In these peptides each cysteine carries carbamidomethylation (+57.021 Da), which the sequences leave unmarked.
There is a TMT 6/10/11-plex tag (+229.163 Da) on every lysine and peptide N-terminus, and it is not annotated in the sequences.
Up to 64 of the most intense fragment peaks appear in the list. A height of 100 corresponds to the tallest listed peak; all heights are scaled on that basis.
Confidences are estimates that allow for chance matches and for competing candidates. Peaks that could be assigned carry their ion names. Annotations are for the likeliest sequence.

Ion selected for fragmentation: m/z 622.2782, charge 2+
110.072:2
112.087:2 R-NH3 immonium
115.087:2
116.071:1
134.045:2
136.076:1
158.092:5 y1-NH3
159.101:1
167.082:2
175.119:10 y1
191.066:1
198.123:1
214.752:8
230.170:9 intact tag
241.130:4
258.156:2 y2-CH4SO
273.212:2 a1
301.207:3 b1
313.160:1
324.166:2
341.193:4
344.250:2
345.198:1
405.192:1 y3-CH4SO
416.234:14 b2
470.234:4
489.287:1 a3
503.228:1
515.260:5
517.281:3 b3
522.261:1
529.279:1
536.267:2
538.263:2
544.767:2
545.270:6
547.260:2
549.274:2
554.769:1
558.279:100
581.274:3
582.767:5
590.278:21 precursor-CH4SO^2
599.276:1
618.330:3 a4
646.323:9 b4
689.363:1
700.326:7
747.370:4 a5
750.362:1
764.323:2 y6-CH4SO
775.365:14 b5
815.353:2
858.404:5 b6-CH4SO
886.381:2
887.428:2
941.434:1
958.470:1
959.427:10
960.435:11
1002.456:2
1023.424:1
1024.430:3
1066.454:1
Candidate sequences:
1) ADTEEM[Oxidation]M[Oxidation]R: 99%
PTMs: oxidation on M6 and oxidation on M7
Explained intensity: 33%
Backbone bonds with an ion: 6 of 7
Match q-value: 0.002
Source protein: Tyrosine-protein kinase ZAP-70 (ZAP70, P43403)
Residues: 378-385
Neutral mass: 1242.542 Da

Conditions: The protease used was trypsin.